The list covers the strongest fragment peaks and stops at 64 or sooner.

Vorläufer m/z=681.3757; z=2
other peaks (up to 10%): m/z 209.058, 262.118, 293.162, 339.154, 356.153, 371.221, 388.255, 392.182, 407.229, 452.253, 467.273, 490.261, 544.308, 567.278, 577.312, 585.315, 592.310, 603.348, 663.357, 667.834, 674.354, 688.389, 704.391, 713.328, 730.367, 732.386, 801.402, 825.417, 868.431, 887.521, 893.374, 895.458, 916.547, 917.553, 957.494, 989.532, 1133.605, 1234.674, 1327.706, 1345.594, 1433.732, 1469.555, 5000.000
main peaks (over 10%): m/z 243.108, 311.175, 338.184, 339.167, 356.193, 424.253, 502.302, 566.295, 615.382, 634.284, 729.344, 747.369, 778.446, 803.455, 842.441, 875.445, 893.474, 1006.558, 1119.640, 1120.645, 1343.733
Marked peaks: y3 at 388.26 | y4 at 502.30 | y5 at 615.38 | y6 at 778.45 | y7 at 893.47 | y8 at 1006.56 | y9 at 1119.64 | b2 at 243.11 | b3 at 356.19 | b6 at 747.37 | y8-NH3 at 989.53 | b3-H2O at 338.18 | b3-NH3 at 339.17 | b4-NH3 at 452.25 | b5-H2O at 566.30 | b5-NH3 at 567.28 | b7-H2O at 842.44 | IDY internal at 392.18 | y9 13C at 1120.65
Possible peptides:
1) QNLIDYINQLK	0.99
Explained intensity: 53%
Backbone bonds with an ion: 7 of 10
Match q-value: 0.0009

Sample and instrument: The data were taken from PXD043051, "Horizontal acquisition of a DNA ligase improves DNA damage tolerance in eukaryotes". Organism(s): Adineta vaga. Sample conditions: material: whole animal soluble protein extract. The protease here was trypsin. Which instrument? timsTOF Pro.